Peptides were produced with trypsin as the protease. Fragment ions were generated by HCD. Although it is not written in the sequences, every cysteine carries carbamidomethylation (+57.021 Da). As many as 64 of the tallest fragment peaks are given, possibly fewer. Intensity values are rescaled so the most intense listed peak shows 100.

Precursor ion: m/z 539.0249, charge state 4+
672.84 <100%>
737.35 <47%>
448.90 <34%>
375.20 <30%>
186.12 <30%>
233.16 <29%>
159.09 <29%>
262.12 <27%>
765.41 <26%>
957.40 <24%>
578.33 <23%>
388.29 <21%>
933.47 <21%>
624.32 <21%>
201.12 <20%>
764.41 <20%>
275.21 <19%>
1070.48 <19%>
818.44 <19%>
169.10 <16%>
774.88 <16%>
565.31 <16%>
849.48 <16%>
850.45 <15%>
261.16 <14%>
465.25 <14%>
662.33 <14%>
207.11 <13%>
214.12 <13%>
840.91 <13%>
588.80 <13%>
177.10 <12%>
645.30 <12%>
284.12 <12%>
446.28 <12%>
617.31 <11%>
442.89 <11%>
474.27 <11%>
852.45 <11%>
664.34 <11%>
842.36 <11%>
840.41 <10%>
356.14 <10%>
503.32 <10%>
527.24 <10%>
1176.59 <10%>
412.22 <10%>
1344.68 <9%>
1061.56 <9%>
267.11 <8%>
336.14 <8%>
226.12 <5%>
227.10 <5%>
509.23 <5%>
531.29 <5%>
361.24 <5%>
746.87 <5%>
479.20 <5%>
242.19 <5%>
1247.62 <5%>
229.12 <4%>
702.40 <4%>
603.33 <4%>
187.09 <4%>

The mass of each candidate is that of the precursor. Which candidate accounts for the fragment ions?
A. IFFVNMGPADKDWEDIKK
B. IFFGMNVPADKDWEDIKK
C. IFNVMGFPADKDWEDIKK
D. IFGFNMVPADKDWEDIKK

The answer is IFNVMGFPADKDWEDIKK, option C. Matching the b and y ions to the spectrum gives 15 for A, 16 for B, 20 for C and 16 for D.

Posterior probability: 99%
Peak labels: 275.21 is y2, 388.29 is y3, 503.32 is y4, 818.44 is y6, 933.47 is y7, 1061.56 is y8, 531.29 is y8++, 1176.59 is y9, 588.80 is y9++, 1247.62 is y10, 624.32 is y10++, 1344.68 is y11, 672.84 is y11++, 448.90 is y11+++, 774.88 is y13++, 840.41 is y14++, 261.16 is b2, 375.20 is b3, 474.27 is b4, 662.33 is b6, 664.34 is y11-NH3++, 645.30 is b6-NH3, 233.16 is a2, 446.28 is a4, 169.10 is int PA, 186.12 is int NV-CO, 201.12 is int DI-CO, 214.12 is int NV, 229.12 is int DI, 242.19 is int IK, 262.12 is int FN, 284.12 is int PAD, 336.14 is int MGF, 412.22 is int PADK, 527.24 is int PADKD, 159.09 is immonium W, 840.91 is y14++ M+1